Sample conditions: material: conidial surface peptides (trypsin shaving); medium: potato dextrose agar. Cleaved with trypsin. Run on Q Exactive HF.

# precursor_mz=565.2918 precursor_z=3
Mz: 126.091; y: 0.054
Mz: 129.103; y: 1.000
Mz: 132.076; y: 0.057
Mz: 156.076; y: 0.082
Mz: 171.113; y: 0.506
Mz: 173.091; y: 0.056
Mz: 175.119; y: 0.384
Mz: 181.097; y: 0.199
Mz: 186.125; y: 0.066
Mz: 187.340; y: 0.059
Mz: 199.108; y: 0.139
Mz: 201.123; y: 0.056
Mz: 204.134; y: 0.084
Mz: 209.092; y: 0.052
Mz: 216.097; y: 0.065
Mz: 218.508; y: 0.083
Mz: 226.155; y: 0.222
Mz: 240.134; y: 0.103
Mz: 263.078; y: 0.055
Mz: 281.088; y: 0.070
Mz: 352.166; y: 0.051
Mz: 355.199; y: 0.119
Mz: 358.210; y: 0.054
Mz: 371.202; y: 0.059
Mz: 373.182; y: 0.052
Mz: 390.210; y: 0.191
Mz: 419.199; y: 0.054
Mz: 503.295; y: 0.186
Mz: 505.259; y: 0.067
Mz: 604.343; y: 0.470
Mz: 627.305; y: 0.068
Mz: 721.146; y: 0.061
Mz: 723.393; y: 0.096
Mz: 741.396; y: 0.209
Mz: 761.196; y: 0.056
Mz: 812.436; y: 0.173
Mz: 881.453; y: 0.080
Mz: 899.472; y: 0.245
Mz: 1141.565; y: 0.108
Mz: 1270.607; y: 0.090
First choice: PTPKENQSAHTISQR (99%)
Modified residues: none | Calculated monoisotopic mass: 1692.8543 Da | Mass error: -0.5 ppm | Intensity explained: 64% | Peptide ends: one end was not made by the enzyme
Ions assigned: 171.11 is a2, 175.12 is y1, 181.10 is b2-H2O, 199.11 is b2, 201.12 is IS internal, 216.10 is QS internal, 226.16 is PK internal, 355.20 is PKE internal, 371.20 is y6++, 373.18 is y3-NH3, 390.21 is y3, 503.30 is y4, 505.26 is y9-H2O++, 604.34 is y5, 627.31 is y11-NH3++, 723.39 is y6-H2O, 741.40 is y6, 812.44 is y7, 881.45 is y8-H2O, 899.47 is y8, 1141.57 is y10, 1270.61 is y11